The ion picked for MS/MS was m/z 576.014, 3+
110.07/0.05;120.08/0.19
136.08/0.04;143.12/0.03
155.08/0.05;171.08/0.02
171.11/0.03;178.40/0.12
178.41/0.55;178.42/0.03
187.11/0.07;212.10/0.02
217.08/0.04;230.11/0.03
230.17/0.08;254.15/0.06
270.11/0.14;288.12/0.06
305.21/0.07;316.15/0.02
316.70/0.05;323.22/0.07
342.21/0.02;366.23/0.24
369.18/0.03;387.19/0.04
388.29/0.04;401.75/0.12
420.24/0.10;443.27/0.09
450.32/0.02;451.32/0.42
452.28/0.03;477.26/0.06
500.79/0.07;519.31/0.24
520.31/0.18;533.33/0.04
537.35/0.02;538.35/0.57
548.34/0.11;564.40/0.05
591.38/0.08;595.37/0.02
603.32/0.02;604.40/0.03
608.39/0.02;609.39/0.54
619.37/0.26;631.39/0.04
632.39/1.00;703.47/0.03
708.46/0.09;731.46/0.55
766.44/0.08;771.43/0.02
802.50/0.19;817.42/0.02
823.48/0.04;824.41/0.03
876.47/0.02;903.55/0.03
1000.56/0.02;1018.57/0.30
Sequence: [TMTpro]-DVLVATDVASK[TMTpro]
Match confidence: firm, 99%
Molecular formula: C64[13C]14H134N14[15N]4O24
Explained intensity: 60%
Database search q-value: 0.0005
Protein match: Probable ATP-dependent RNA helicase DDX41 (DDX41, Q9UJV9)
Order taken from the database: none
Ion assignments: int. VA-CO at 143.12, int. VA at 171.11, int. TD at 217.08, int. ATD-H2O at 270.11, int. ATD at 288.12, cleaved tag at 305.21, int. TDV at 316.15, int. VATD at 387.19, b1 at 420.24, y1 at 451.32, b2 at 519.31, y2 at 538.35, y3-H2O at 591.38, a3 at 604.40, y3 at 609.39, b3 at 632.39, a4 at 703.47, y4 at 708.46, b4 at 731.46, b5 at 802.50, y5 at 823.48, b6 at 903.55, b7-H2O at 1000.56, b7 at 1018.57

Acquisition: Material from Homo sapiens was analysed. The proteins had been digested by trypsin. Instrument = Orbitrap Fusion Lumos; fragmentation = HCD.